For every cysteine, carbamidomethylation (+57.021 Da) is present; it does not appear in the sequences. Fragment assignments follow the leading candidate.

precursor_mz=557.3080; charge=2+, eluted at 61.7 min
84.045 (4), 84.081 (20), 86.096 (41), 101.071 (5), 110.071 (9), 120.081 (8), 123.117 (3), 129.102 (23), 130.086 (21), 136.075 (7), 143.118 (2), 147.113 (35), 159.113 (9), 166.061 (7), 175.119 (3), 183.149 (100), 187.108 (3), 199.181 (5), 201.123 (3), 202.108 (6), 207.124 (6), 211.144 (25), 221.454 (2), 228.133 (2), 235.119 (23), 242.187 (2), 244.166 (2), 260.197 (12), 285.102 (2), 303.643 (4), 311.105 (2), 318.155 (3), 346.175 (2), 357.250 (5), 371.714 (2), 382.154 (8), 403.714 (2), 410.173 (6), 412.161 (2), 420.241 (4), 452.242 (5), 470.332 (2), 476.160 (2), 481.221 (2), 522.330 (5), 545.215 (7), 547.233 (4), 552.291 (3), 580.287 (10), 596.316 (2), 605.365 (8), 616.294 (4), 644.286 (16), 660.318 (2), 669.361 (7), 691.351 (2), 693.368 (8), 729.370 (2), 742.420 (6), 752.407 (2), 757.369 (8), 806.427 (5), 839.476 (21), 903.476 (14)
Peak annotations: 147.113 y1+ | 260.197 y2+ | 522.330 y4+ | 669.361 y5+ | 806.427 y6+ | 403.714 y6++ | 903.476 y7+ | 452.242 y7++ | 211.144 b2+ | 129.102 y1-H2O+ | 130.086 y1-NH3+ | 242.187 y2-H2O+ | 605.365 y5-CH4SO+ | 742.420 y6-CH4SO+ | 371.714 y6-CH4SO++ | 839.476 y7-CH4SO+ | 420.241 y7-CH4SO++ | 183.149 a2+ | 207.124 int(PH-CO) | 235.119 int(PH) | 285.102 int(HM(ox)) | 311.105 int(M(ox)Y) | 382.154 int(PHM(ox)) | 410.173 int(M(ox)YV) | 545.215 int(PHM(ox)Y) | 547.233 int(HM(ox)YV) | 644.286 int(PHM(ox)YV) | 757.369 int(PHM(ox)YVI) | 84.081 imm K-NH3 | 86.096 imm L/I | 110.071 imm H | 136.075 imm Y
Rank 1: PLPHM(ox)YVIK (prob. 0.99)
Theoretical neutral mass: 1112.6052 Da; Mass error: -3.4 ppm; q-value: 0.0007; From protein: Succinate dehydrogenase [ubiquinone] iron-sulfur subunit, mitochondrial (SDHB, P21912); Position in protein: 129-137; Observed mass: 1112.601 Da

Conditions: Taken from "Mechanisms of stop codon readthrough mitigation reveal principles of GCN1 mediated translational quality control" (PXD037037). The study covers Caenorhabditis elegans and Homo sapiens. Peptides were generated by digestion with trypsin. MS instrument: Q Exactive HF | fragmentation: HCD.